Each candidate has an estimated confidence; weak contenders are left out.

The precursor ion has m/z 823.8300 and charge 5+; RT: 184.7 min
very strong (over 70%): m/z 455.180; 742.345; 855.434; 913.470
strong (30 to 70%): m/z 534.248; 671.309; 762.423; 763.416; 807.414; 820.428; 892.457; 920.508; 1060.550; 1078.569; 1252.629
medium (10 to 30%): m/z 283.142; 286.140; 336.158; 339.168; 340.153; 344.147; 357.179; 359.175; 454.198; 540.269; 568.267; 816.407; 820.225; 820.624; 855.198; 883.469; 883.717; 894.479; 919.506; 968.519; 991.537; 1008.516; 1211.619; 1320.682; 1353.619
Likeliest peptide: QIDDILSVASVRPAVLQVEC[Carbamidomethyl]HPYLAQNELIAHC[Carbamidomethyl]QAR with an M+1 precursor
Assignment confidence: 0.60
Other candidates: n/a
Fragment matches: y5^2+ = 336.158; b3-H2O = 339.168; b3-NH3 = 340.153; int. IDD = 344.147; b3 = 357.179; b4-H2O = 454.198; b4-NH3 = 455.180; y4 = 534.248; b5-NH3 = 568.267; y5 = 671.309; y6 = 742.345; p-NH3^5+ = 820.225; p-NH3^5+ isotope = 820.428; p-NH3^5+ 2nd isotope = 820.624; y7 = 855.434; y15^2+ = 892.457; y8 = 968.519; y10 = 1211.619

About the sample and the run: The sample was taken from Homo sapiens. The proteins were cleaved with trypsin. Fragmentation by HCD.